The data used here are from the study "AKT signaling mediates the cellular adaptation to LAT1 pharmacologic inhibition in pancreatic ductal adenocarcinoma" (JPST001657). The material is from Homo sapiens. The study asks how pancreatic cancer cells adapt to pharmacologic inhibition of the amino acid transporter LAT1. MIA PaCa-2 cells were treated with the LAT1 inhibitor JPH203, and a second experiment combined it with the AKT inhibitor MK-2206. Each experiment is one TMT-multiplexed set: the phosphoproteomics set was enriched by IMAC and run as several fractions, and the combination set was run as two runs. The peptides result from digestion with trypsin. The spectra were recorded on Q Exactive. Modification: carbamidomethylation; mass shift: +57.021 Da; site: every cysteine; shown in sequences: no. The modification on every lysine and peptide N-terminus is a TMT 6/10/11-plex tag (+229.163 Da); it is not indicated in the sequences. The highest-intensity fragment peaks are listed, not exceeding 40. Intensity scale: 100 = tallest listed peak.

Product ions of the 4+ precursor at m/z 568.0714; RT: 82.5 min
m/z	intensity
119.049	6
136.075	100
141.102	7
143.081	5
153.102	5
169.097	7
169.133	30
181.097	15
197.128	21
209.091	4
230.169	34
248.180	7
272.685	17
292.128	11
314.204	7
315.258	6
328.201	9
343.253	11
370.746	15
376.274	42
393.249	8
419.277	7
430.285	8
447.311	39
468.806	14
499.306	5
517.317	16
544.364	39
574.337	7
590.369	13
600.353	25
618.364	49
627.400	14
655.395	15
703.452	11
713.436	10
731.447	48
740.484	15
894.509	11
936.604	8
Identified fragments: 136.075 -> immonium Y; 141.102 -> int. AP-CO; 143.081 -> int. AA; 169.097 -> int. AP; 169.133 -> int. PV-CO; 197.128 -> int. PV; 230.169 -> whole tag; 272.685 -> y3++; 292.128 -> int. YQ; 314.204 -> y4-H3PO4++; 315.258 -> a1+; 343.253 -> b1+; 370.746 -> y5-H3PO4++; 376.274 -> y1+; 430.285 -> b2+; 447.311 -> y2+; 468.806 -> y7-H3PO4++; 499.306 -> b3-H2O+; 517.317 -> b3+; 544.364 -> y3+; 590.369 -> a4+; 600.353 -> b4-H2O+; 618.364 -> b4+; 627.400 -> y4-H3PO4+; 703.452 -> a5+; 713.436 -> b5-H2O+; 731.447 -> b5+; 740.484 -> y5-H3PO4+; 894.509 -> b6+; 936.604 -> y7-H3PO4+
Proposed sequence: ISSTLYQAAAPVLT[Phospho]PAK
P(correct): 99%
PTMs: phosphorylation on T14
Chemical formula: C95[13C]8H172N21[15N]2O31P
Theoretical neutral mass: 2268.2536 Da
Precursor mass error: +1.3 ppm
Explained intensity: 88%
Protein's organism: Homo sapiens